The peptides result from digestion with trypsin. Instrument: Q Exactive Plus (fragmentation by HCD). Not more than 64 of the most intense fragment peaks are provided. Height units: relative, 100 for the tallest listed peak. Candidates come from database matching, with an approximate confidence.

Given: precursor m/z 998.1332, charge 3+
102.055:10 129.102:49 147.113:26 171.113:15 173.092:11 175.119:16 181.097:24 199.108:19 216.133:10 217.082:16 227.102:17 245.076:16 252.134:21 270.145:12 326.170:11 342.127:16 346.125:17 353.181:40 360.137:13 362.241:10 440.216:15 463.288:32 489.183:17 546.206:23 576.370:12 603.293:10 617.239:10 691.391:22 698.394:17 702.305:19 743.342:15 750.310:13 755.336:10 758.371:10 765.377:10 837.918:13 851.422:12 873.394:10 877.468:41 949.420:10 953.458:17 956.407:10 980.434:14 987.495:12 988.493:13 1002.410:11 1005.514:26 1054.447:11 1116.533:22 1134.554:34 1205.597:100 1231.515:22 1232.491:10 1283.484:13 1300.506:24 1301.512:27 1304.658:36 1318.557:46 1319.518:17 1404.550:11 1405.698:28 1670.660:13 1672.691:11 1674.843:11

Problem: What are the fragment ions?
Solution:
immonium E	102.055
y1-18	129.102
y1	147.113
int(VA)	171.113
int(TA)	173.092
int(PT-18)	181.097
int(PT)	199.108
int(SK)	216.133
int(TD)	217.082
b2-18	227.102
int(DE)	245.076
int(PTA-18)	252.134
int(PTA)	270.145
b3-18	342.127
int(TDE)	346.125
b3	360.137
y3	362.241
y4	463.288
b4	489.183
b5	546.206
y5	576.370
y11^2	603.293
b6	617.239
y6	691.391
b14-17^2	750.310
y16^2	837.918
y8	877.468
b9-17	956.407
y9-18	987.495
y9-17	988.493
y9	1005.514
y10-18	1116.533
y10	1134.554
y11	1205.597
b11	1231.515
b12-18	1300.506
b12-17	1301.512
y12	1304.658
b12	1318.557
y13	1405.698
y16	1674.843

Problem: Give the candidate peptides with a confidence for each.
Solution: (ac)-TTDEGAKNNEESPTATVAEQGEDITSKK
Certainty: 99%

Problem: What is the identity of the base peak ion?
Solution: The annotation at m/z 1205.597 is y11, which stands for the last 11 residues (AEQGEDITSKK), charge 1+.

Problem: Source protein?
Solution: Peptidyl-prolyl cis-trans isomerase FKBP5 (FKBP5, Q13451), residues 2 to 29.